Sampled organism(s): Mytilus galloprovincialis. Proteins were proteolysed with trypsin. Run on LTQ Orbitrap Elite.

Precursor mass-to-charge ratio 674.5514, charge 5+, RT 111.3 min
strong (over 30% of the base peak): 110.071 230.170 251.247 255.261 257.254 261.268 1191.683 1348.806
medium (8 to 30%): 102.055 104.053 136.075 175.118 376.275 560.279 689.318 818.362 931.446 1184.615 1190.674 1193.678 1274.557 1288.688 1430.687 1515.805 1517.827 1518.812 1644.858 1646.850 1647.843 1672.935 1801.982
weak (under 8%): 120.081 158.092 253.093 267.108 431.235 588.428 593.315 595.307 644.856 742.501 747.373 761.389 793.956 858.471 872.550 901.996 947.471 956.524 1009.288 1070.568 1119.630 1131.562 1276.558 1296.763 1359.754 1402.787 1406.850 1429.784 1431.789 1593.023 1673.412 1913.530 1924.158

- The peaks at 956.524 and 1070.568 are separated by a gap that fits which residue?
  Here the gap is 114.044, a match for asparagine (N) with its residue mass of 114.043.

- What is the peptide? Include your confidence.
  * [TMT6plex]-LRQEAENNMDHESALIK[TMT6plex]LEEEQQR (0.99)

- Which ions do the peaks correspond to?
  102.055 E immonium; 104.053 M immonium; 110.071 H immonium; 158.092 y1-NH3; 175.118 y1; 230.170 cleaved tag; 431.235 y3; 560.279 y4; 644.856 y8²⁺; 689.318 y5; 818.362 y6; 931.446 y7; 956.524 b6; 1070.568 b7; 1184.615 b8; 1288.688 y8; 1430.687 b10; 1672.935 y12; 1801.982 y13

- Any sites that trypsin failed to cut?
  Cleavage did not occur after R2 and K17; the total is 2.

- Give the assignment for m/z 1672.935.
  Peak at m/z 1672.935, assigned y12: the last 12 residues (SALIKLEEEQQR), charge 1+.